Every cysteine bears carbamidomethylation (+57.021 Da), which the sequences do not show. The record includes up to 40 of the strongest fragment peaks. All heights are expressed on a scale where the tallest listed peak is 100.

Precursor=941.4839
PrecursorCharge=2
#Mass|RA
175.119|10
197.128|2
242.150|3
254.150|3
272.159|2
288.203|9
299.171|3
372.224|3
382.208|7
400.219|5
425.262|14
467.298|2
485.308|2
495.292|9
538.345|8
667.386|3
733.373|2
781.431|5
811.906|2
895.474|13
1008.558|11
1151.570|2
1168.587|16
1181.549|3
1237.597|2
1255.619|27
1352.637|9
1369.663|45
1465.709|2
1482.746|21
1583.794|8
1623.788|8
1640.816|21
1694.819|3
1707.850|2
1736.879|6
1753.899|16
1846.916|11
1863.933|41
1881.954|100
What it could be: {"GALGTLNSCLNNELHLR": "near certain, 99%"}
Elemental formula: C78H132N26O26S
Explained intensity: 85%
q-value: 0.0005
Ion assignments:
- 1881.954: prec+
- 1369.663: y11+
- 1255.619: y10+
- 1640.816: y14+
- 1482.746: y12+
- 1168.587: y9+
- 1753.899: y15+
- 425.262: y3+
- 895.474: y7+
- 1008.558: y8+
- 175.119: y1+
- 495.292: b6-H2O+
- 288.203: y2+
- 1352.637: y11-NH3+
- 1583.794: y13+
- 538.345: y4+
- 1623.788: y14-NH3+
- 382.208: b5-H2O+
- 1736.879: y15-NH3+
- 781.431: y6+
- 400.219: b5+
- 667.386: y5+
- 254.150: internal-LGT-H2O
- 372.224: a5+
- 299.171: b4+
- 242.150: b3+
- 1707.850: b16+
- 811.906: y14-H2O++
- 1465.709: y12-NH3+
- 1151.570: y9-NH3+
- 272.159: internal-LGT

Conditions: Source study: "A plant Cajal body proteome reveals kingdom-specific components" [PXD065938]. Derived from Nicotiana benthamiana. Recorded for this sample: material: leaf nuclear fractions and isolated Cajal bodies; extract: fluorescence-activated sorted nuclei and particles, crosslink reversed; method: label-free, Orbitrap Exploris 480, top20 HCD; pooled peak list. The digesting enzyme was trypsin. The software merged each recognised isotope cluster into one peak at charge 1.